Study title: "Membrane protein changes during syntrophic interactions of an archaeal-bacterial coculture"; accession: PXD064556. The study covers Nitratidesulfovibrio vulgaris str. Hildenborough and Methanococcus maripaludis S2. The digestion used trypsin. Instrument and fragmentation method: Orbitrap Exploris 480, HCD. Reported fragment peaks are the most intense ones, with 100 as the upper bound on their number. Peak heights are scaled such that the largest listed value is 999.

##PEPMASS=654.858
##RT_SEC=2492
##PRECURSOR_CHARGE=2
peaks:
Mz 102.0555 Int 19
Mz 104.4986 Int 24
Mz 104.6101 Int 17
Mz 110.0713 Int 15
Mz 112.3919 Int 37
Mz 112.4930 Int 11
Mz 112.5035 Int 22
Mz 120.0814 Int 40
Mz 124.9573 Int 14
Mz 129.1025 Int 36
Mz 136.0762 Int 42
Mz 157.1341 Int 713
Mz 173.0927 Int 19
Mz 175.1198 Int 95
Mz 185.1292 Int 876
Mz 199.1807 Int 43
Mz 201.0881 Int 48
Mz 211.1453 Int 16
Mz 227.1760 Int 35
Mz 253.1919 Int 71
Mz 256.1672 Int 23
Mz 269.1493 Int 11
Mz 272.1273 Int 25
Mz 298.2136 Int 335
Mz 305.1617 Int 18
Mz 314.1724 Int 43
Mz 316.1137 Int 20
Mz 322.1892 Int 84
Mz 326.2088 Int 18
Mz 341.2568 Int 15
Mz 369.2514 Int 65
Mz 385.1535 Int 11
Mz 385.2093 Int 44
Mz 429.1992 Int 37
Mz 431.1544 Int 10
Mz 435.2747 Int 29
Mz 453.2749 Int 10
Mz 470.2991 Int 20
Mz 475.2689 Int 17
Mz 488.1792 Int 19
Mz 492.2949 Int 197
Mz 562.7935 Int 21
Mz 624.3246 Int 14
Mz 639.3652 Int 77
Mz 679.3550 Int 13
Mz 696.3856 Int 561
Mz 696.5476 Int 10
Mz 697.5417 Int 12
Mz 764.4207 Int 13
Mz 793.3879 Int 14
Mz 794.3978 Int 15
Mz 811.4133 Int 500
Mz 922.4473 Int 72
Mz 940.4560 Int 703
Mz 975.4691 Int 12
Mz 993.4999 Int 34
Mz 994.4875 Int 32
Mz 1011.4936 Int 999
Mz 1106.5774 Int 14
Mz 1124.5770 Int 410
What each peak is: 102.0555 is immonium E, 120.0814 is immonium F, 157.1341 is a2, 173.0927 is internal AE-CO, 175.1198 is y1, 185.1292 is b2, 199.1807 is internal LL-CO, 201.0881 is internal AE, 227.1760 is internal LL, 298.2136 is b3, 305.1617 is y2-NH3, 314.1724 is internal LAE, 316.1137 is internal AED, 322.1892 is y2, 341.2568 is a4, 369.2514 is b4, 429.1992 is internal LAED, 435.2747 is y3, 475.2689 is y4-NH3, 492.2949 is y4, 562.7935 is y10++, 639.3652 is y5, 679.3550 is y6-NH3, 696.3856 is y6, 811.4133 is y7, 922.4473 is y8-H2O, 940.4560 is y8, 1011.4936 is y9, 1106.5774 is y10-H2O, 1124.5770 is y10
First choice: ALLAEDGFGLFR
Estimated confidence: very strong, 99%
Lower-ranked matches: none
Formula: C61H93N15O17 | Theoretical neutral mass: 1307.6874 Da | Explained intensity: 90% | Order taken from the database: A1-L2